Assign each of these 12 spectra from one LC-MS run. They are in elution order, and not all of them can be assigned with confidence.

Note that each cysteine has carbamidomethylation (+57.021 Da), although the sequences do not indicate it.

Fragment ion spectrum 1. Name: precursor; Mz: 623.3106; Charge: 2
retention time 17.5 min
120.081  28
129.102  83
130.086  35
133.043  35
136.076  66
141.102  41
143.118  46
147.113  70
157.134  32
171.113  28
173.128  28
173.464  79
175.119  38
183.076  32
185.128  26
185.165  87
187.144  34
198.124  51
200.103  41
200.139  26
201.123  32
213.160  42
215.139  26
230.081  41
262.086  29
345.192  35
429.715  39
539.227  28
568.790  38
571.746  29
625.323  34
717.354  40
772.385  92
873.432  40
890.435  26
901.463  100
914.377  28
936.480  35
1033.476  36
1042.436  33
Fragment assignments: 147.113 = y(1) +K, 772.385 = y(8), 873.432 = y(9) +T, 213.160 = b(2) +VL, 129.102 = y(1)-18, 130.086 = y(1)-17, 200.139 = y(2)-18, 201.123 = y(2)-17, 185.165 = a(2), 345.192 = a(3), 133.043 = immonium C(cam)
Top candidate: VLCTPDAEAAAK (90%)

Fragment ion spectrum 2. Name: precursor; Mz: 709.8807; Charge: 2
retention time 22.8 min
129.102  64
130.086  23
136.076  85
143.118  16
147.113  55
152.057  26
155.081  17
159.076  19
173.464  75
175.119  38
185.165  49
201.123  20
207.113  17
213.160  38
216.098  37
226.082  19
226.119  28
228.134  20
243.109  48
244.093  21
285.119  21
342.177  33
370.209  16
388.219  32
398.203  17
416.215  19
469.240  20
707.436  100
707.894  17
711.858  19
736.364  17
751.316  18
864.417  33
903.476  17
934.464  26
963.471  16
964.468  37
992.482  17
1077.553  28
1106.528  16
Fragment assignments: 147.113 = y(1) +K, 736.364 = y(7), 864.417 = y(9) +GA, 992.482 = y(11) +GA, 1106.528 = y(12) +N, 213.160 = b(2) +LV, 129.102 = y(1)-18, 130.086 = y(1)-17, 185.165 = a(2), 243.109 = internal NGA, 342.177 = internal VNGA, 370.209 = internal VVNG
Top candidate: LVVNGAGAAAVSCTK isolated at M+1 (90%)

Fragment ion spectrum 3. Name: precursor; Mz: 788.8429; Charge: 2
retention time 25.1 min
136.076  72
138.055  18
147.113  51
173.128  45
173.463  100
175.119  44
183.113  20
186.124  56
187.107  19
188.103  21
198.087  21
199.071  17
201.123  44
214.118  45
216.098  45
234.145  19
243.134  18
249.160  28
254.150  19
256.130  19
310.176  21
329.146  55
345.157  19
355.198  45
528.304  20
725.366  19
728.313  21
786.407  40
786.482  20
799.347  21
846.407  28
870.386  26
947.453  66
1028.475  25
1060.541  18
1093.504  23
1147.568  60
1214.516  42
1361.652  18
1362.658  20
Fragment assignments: 147.113 = y(1) +K, 310.176 = y(2) +Y, 728.313 = y(6), 799.347 = y(7) +A, 870.386 = y(8) +A, 1214.516 = y(12), 216.098 = b(2) +NT, 198.087 = b(2)-18, 199.071 = b(2)-17, 345.157 = b(3)-18, 188.103 = a(2), 136.076 = immonium Y
Top candidate: NTFGSAEAATSDDYK (99%)

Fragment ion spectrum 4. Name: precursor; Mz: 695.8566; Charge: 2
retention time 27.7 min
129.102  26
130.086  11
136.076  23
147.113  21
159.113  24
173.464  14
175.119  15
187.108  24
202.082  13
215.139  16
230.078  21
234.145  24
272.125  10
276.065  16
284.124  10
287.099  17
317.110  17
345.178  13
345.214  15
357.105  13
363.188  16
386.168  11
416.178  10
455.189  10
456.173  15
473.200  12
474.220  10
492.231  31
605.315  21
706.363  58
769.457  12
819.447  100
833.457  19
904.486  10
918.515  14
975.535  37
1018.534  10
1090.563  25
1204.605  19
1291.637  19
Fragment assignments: 147.113 = y(1) +K, 234.145 = y(2) +S, 363.188 = y(3) +E, 492.231 = y(4) +E, 605.315 = y(5) +L, 706.363 = y(6) +T, 819.447 = y(7) +I, 918.515 = y(8) +V, 1291.637 = y(12), 386.168 = b(4), 473.200 = b(5) +S, 130.086 = y(1)-17, 345.178 = y(3)-18, 474.220 = y(4)-18, 455.189 = b(5)-18, 456.173 = b(5)-17, 129.102 = a(2), 159.113 = internal SV-28, 187.108 = internal SV, 202.082 = internal ND-28, 215.139 = internal IT, 230.078 = internal ND, 287.099 = internal GND, 317.110 = internal NDS, 416.178 = internal NDSV
Top candidate: VGNDSVITLEESK (75%)

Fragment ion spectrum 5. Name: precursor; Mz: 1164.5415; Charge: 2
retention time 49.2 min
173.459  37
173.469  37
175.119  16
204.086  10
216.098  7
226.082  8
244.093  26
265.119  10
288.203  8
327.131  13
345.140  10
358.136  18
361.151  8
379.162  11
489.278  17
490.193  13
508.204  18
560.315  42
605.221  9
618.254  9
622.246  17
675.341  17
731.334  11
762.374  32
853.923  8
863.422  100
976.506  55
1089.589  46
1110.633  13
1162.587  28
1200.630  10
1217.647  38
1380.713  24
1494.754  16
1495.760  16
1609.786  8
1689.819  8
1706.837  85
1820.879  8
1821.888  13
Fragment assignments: 175.119 = y(1) +R, 288.203 = y(2) +I, 489.278 = y(4) +SN, 560.315 = y(5) +A, 675.341 = y(6) +D, 762.374 = y(7) +S, 863.422 = y(8) +T, 976.506 = y(9) +I, 1089.589 = y(10) +L, 1217.647 = y(11) +Q, 1380.713 = y(12) +Y, 1494.754 = y(13) +N, 1609.786 = y(14) +D, 1706.837 = y(15) +P, 853.923 = y(15)^2, 1820.879 = y(16) +N, 265.119 = b(2) +YT, 379.162 = b(3) +N, 508.204 = b(4) +E, 622.246 = b(5) +N, 1200.630 = y(11)-17, 1689.819 = y(15)-17, 361.151 = b(3)-18, 490.193 = b(4)-18, 605.221 = b(5)-17, 216.098 = internal TN, 226.082 = internal NE-18, 244.093 = internal NE, 327.131 = internal NPD, 345.140 = internal TNE, 358.136 = internal NEN, 618.254 = internal PDNYQ, 731.334 = internal PDNYQL, 1495.760 = y(13)+i, 1821.888 = y(16)+i
Top candidate: YTNENPDNYQLITSDASNIR (99%)

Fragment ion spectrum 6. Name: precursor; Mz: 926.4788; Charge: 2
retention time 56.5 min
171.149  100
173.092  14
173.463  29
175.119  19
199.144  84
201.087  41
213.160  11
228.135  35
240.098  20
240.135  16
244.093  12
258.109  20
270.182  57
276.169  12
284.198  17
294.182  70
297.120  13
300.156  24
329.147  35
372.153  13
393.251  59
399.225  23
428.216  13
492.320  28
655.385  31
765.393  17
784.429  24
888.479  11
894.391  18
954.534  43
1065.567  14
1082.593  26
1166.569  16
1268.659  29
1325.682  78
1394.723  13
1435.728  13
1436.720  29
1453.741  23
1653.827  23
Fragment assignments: 294.182 = y(2) +FK, 393.251 = y(3) +V, 492.320 = y(4) +V, 655.385 = y(5) +Y, 784.429 = y(6) +E, 954.534 = y(8) +GL, 1082.593 = y(9) +Q, 1268.659 = y(11) +GE, 1325.682 = y(12) +G, 1453.741 = y(13) +Q, 1653.827 = y(15) +AE, 199.144 = b(2) +VV, 270.182 = b(3) +A, 399.225 = b(4) +E, 276.169 = y(2)-18, 1065.567 = y(9)-17, 1435.728 = y(13)-18, 1436.720 = y(13)-17, 171.149 = a(2), 173.092 = internal AE-28, 201.087 = internal AE, 240.098 = internal EQ-18, 244.093 = internal GGE, 258.109 = internal EQ, 300.156 = internal VAE, 329.147 = internal AEQ, 372.153 = internal EQGG, 428.216 = internal VAEQ
Top candidate: VVAEQGGEQGLEYVVFK (99%)

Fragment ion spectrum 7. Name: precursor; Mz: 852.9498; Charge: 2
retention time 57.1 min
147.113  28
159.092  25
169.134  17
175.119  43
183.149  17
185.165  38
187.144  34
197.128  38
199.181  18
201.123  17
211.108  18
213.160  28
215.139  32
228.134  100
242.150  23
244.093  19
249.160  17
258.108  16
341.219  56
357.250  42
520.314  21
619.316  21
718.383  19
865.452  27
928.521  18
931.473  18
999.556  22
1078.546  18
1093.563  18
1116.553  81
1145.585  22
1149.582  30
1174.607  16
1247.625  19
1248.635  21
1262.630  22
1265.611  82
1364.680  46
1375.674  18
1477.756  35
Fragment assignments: 147.113 = y(1) +K, 357.250 = y(3) +PI, 520.314 = y(4) +Y, 215.139 = b(2) +LT, 1116.553 = y(9)-17, 197.128 = b(2)-18, 187.144 = a(2)
Top candidate: LTIQN(deam)TYSYVYPIK isolated at M+1 (55%); LTIQ(deam)NTYSYVYPIK isolated at M+1 (25%)

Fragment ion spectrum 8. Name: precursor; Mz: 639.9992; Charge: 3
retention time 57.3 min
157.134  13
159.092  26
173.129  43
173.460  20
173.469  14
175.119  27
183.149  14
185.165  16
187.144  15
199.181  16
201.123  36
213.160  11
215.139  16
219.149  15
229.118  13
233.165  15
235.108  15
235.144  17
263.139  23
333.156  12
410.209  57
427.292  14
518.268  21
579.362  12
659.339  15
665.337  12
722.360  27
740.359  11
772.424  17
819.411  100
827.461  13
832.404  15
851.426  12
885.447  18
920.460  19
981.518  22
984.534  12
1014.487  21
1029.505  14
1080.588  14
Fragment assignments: 175.119 = y(1) +R, 518.268 = y(5), 665.337 = y(6) +F, 722.360 = y(7) +G, 819.411 = y(8) +P, 410.209 = y(8)^2, 920.460 = y(9) +T, 333.156 = b(3) +FGQ, 885.447 = b(9)
Top candidate: FGQPEVGLGITPGFGGTQR (90%)

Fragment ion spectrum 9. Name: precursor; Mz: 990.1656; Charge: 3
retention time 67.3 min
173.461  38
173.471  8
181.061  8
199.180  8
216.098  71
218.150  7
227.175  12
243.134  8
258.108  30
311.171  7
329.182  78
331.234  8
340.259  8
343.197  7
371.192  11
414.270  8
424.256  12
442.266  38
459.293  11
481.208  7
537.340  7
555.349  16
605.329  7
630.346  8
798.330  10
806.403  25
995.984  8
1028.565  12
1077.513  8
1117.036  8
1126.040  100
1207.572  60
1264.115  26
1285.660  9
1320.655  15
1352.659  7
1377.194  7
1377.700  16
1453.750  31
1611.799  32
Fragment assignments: 218.150 = y(2) +AK, 331.234 = y(3) +L, 459.293 = y(4) +Q, 1285.660 = y(11), 1453.750 = y(13) +PA, 995.984 = y(18)^2, 1077.513 = y(19)^2 +Y, 1126.040 = y(20)^2 +P, 1207.572 = y(21)^2 +Y, 1264.115 = y(22)^2 +L, 1320.655 = y(23)^2 +L, 1377.194 = y(24)^2 +L, 216.098 = b(2) +SQ, 329.182 = b(3) +L, 442.266 = b(4) +L, 555.349 = b(5) +L, 1117.036 = y(20)-18^2, 311.171 = b(3)-18, 424.256 = b(4)-18, 537.340 = b(5)-18, 414.270 = a(4), 199.180 = internal LL-28, 227.175 = internal LL, 243.134 = internal EL, 340.259 = internal LLL, 481.208 = internal YPYG, 1377.700 = y(24)^2+i
Top candidate: SQLLLYPYGYTSEPAPDKEELDQLAK (90%)

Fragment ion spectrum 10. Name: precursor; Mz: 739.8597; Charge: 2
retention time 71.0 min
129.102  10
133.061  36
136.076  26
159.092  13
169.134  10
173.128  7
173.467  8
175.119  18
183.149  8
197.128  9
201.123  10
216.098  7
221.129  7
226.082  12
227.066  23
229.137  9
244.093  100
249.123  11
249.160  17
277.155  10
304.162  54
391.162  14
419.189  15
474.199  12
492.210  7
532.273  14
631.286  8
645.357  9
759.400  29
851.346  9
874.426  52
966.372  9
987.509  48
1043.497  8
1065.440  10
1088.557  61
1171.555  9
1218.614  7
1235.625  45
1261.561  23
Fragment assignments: none
Top candidate: no peptide assigned

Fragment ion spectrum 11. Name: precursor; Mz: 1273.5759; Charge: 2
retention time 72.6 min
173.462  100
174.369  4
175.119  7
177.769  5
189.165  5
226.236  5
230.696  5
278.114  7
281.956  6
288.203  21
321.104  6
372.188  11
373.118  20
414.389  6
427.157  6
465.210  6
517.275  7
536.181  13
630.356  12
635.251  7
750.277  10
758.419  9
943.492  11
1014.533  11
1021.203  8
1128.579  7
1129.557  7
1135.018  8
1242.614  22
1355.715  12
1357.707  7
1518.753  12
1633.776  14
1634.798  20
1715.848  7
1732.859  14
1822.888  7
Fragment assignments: 175.119 = y(1) +R, 288.203 = y(2) +L, 517.275 = y(4) +ND, 630.356 = y(5) +I, 758.419 = y(6) +Q, 943.492 = y(8) +NA, 1014.533 = y(9) +A, 1128.579 = y(10) +N, 1242.614 = y(11) +N, 1355.715 = y(12) +I, 1518.753 = y(13) +Y, 1633.776 = y(14) +D, 1732.859 = y(15) +V, 278.114 = b(2) +YN, 1715.848 = y(15)-17, 373.118 = internal PCD, 536.181 = internal PCDY, 635.251 = internal PCDYV, 750.277 = internal PCDYVD
Top candidate: YNPCDYVDYINNANAQINDLR isolated at M+1 (99%)

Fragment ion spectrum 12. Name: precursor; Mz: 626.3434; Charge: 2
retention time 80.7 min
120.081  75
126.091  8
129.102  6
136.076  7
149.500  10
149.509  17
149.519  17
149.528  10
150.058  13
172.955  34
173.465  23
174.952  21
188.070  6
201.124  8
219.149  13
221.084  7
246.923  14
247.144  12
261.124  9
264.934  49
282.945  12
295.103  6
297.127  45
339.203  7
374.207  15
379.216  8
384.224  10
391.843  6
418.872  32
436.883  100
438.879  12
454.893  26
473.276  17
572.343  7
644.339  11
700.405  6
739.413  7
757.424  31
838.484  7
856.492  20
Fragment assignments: 150.058 = y(1) +M, 297.127 = y(2) +F, 384.224 = b(4), 644.339 = b(6) +PY, 757.424 = b(7) +I, 856.492 = b(8) +V, 739.413 = b(7)-18, 838.484 = b(8)-18, 374.207 = internal PYI, 473.276 = internal VPYI, 572.343 = internal PYIVV, 120.081 = immonium F, 136.076 = immonium Y
Top candidate: QVGVPYIVVFM (99%)

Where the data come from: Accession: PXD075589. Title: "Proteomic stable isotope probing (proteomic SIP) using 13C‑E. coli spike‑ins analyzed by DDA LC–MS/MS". Benchmarking of proteomic stable isotope probing: peptides from E. coli grown with defined 13C enrichment (2%, 5%, 50%) were spiked into mouse fecal microbiome peptides at 10:1 or 100:1 ratios, in triplicate. The aim was to assess detection and atom% quantification of labeled peptides in a complex community background. Conditions of this sample: organism: mouse gut microbiome with Escherichia coli spike-in; material: feces peptides spiked with E. coli peptides; treatment: 13C-labeled E. coli peptide spike-in; dose: 2 atom% 13C. Protease for the digest: trypsin. Mass spectrometer Orbitrap Fusion, fragmentation HCD.